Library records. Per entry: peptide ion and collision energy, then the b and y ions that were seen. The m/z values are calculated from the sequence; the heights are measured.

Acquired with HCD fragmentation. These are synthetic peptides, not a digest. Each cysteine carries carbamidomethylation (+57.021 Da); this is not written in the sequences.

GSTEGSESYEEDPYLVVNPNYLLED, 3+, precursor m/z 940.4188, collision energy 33
134.045|100 y1
145.061|6 b2
246.108|8 b3
263.087|71 y2
376.171|71 y3
489.255|26 y4
519.205|6 b6
648.247|20 b7
735.279|17 b8
766.362|3 y6
863.415|28 y7
898.342|19 b9
977.457|9 y8
1027.385|22 b10
1156.428|21 b11
1175.594|7 y10
1271.455|93 b12
1368.507|10 b13
1531.571|61 b14
1644.655|24 b15
1743.723|10 b16

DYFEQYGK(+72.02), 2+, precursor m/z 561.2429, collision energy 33
219.134|61 y1
276.155|100 y2
279.098|45 b2
426.166|16 b3
439.219|28 y3

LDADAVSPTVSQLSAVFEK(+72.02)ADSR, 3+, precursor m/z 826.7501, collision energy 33
175.119|42 y1
229.118|32 b2
262.151|55 y2
300.155|7 b3
377.178|9 y3
389.190|7 y6++
415.182|11 b4
448.215|19 y4
486.219|15 b5
585.288|19 b6
648.331|35 y5
672.320|12 b7
777.374|35 y6
870.420|8 b9
924.442|100 y7
969.489|7 b10
1023.511|44 y8
1094.548|33 y9
1181.580|63 y10
1184.579|7 b12
1294.664|22 y11
1509.754|13 y13

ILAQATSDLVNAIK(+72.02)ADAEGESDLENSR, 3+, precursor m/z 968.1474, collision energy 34
175.119|67 y1
227.175|26 b2
262.151|23 y2
376.194|27 y3
426.271|11 b4
505.237|26 y4
618.321|34 y5
733.348|18 y6
800.415|23 b8
820.380|37 y7
913.499|25 b9
949.422|10 y8
1006.444|100 y9
1012.567|14 b10
1126.610|9 b11
1135.486|36 y10
1197.647|32 b12
1206.523|31 y11
1310.731|8 b13
1321.550|46 y12
1392.587|54 y13
1592.703|35 y14

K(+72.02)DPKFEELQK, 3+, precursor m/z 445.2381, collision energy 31
138.089|1 y2++
147.113|94 y1
194.631|1 y3++
259.153|6 y4++
271.153|5 b4++
275.171|100 y2
316.150|5 b2
388.255|23 y3
397.208|5 y6++
409.208|2 b6++
413.203|7 b3
461.256|1 y7++
517.298|33 y4
541.298|45 b4
567.295|1 y9++
594.301|7 b9++
646.341|27 y5
688.366|12 b5
793.409|16 y6
817.409|5 b6
946.452|2 b7
1059.536|1 b8

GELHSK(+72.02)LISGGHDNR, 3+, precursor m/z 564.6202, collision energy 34
175.119|100 y1
187.071|8 b2
271.128|8 y4++
289.162|23 y2
328.149|4 y6++
362.685|6 b6++
371.665|15 y7++
404.189|8 y3
524.246|6 b5
547.796|5 b10++
598.269|9 y5
655.291|24 y6
696.853|5 y12++
702.349|5 b13++
724.362|24 b6
742.323|52 y7
837.446|25 b7
855.407|13 y8
968.491|5 y9

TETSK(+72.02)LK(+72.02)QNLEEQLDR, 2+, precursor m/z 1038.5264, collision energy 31
175.119|100 y1
231.098|24 b2
290.146|33 y2
332.145|14 b3
403.230|28 y3
531.289|45 y4
619.293|20 b5
660.331|22 y5
729.383|3 y11++
732.377|6 b6
789.374|10 y6
837.415|3 b13++
902.458|3 y7
932.494|2 b7
1016.501|10 y8
1144.559|10 y9
1344.675|9 y10

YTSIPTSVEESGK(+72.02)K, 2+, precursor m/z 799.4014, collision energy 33
147.113|6 y1
265.118|12 b2
347.229|3 y2
352.150|7 b3
404.250|3 y3
491.282|11 y4
567.288|14 y10++
620.325|7 y5
623.830|1 y11++
749.368|9 y6
750.367|2 b7
848.436|4 y7
849.435|2 b8
935.468|12 y8
1036.516|9 y9
1133.568|100 y10
1246.652|2 y11
1333.685|8 y12
1434.732|1 y13

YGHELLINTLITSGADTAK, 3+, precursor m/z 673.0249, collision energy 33
147.113|9 y1
218.150|6 y2
319.198|19 y3
358.151|6 b3
413.727|2 b7++
432.227|2 y9++
434.225|10 y4
470.748|6 b8++
487.194|8 b4
505.262|4 y5
521.272|18 b9++
562.283|31 y6
600.278|19 b5
649.315|43 y7
713.362|46 b6
750.363|100 y8
826.446|38 b7
863.447|74 y9
900.462|2 b17++
940.489|17 b8
976.531|8 y10
1041.536|26 b9
1077.579|4 y11
1154.620|8 b10
1191.622|2 y12

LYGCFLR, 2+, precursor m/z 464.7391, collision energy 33
175.119|20 y1
277.155|4 b2
288.203|3 y2
435.271|6 y3
595.302|7 y4
652.324|100 y5
815.387|40 y6

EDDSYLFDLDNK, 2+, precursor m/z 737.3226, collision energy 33
147.113|19 y1
245.077|15 b2
261.156|62 y2
360.104|16 b3
376.183|56 y3
376.185|56 y6++
447.136|7 b4
489.267|49 y4
604.294|59 y5
751.362|100 y6
864.446|100 y7
1027.510|30 y8
1114.542|16 y9
1229.568|15 y10

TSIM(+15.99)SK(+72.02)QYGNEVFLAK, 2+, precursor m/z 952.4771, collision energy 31
147.113|75 y1
189.087|31 b2
218.150|100 y2
302.171|46 b3
331.234|58 y3
449.206|53 b4
478.302|82 y4
536.238|14 b5
577.371|34 y5
584.803|1 y10++
599.774|2 b10++
664.295|9 b11++
684.862|1 y11++
706.413|12 y6
728.378|4 y12++
736.355|5 b6
801.895|2 y13++
820.456|8 y7
864.413|12 b7
877.478|71 y8
1027.476|5 b8
1040.541|74 y9
1168.600|32 y10
1198.541|3 b10
1327.583|4 b11
1368.716|8 y11
1426.652|4 b12
1455.748|48 y12
1573.720|1 b13
1602.783|4 y13

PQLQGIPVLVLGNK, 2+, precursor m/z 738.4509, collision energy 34
147.113|8 y1
226.119|100 b2
261.156|9 y2
318.177|23 y3
339.203|31 b3
431.261|33 y4
467.261|10 b4
524.283|11 b5
530.330|16 y5
637.367|16 b6
643.414|14 y6
833.488|8 b8
839.535|86 y8
946.572|6 b9
952.619|4 y9
1009.640|30 y10
1045.641|3 b10
1137.699|15 y11
1250.783|26 y12
1378.842|2 y13

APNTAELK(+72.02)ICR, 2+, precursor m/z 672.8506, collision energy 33
169.097|57 b2
175.119|100 y1
283.140|35 b3
384.188|42 b4
449.237|9 b8++
455.225|17 b5
584.267|18 b6
585.795|14 b10++
637.332|6 y10++